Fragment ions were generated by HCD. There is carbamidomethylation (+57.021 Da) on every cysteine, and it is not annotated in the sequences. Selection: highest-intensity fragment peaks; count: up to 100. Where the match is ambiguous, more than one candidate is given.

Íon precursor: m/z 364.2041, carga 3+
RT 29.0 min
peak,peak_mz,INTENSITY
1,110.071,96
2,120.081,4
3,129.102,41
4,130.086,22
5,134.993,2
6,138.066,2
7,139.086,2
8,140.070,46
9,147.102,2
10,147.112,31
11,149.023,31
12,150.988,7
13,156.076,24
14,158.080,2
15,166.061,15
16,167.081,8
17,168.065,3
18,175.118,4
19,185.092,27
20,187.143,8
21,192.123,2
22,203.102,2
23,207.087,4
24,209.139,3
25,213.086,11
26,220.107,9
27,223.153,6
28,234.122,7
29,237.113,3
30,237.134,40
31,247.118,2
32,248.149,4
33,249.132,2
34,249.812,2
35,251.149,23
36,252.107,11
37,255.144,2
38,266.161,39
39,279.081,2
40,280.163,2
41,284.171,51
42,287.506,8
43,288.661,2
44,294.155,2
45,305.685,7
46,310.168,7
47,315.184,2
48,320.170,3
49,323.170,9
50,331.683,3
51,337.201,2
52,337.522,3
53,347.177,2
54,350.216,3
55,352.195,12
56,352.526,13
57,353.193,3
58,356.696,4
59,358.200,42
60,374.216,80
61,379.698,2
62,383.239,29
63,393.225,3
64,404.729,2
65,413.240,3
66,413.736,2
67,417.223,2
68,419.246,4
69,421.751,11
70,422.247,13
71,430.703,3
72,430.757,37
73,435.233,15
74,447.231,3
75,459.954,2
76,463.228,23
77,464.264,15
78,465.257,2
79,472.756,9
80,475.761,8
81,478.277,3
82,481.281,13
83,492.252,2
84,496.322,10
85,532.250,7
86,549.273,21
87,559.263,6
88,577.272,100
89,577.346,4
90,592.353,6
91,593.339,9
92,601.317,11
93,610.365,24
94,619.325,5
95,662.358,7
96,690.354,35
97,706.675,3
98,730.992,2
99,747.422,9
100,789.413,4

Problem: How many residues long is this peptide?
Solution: Length: 9 residues.

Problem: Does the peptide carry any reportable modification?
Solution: Modifications to report: none.

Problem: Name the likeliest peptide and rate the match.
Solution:
  ETLHNLVHK: secure, 99%

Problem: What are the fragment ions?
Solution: [(110.07, "immonium H"), (129.10, "y1-H2O"), (130.09, "y1-NH3"), (147.11, "y1"), (192.12, "y3++"), (203.10, "a2"), (209.14, "internal VH-CO"), (213.09, "b2-H2O"), (223.15, "internal LH-CO"), (237.13, "internal VH"), (249.81, "y6+++"), (251.15, "internal LH"), (252.11, "internal HN"), (266.16, "y2-H2O"), (284.17, "y2"), (287.51, "y7+++"), (305.69, "y5++"), (350.22, "internal LVH"), (352.20, "internal TLH"), (358.20, "parent-H2O+++"), (374.22, "y6++"), (383.24, "y3"), (422.25, "y7-NH3++"), (430.76, "y7++"), (463.23, "b4-H2O"), (464.26, "internal HNLV"), (478.28, "internal LHNL"), (481.28, "y8++"), (496.32, "y4"), (577.27, "b5-H2O"), (593.34, "y5-NH3"), (610.37, "y5"), (690.35, "b6-H2O"), (747.42, "y6")]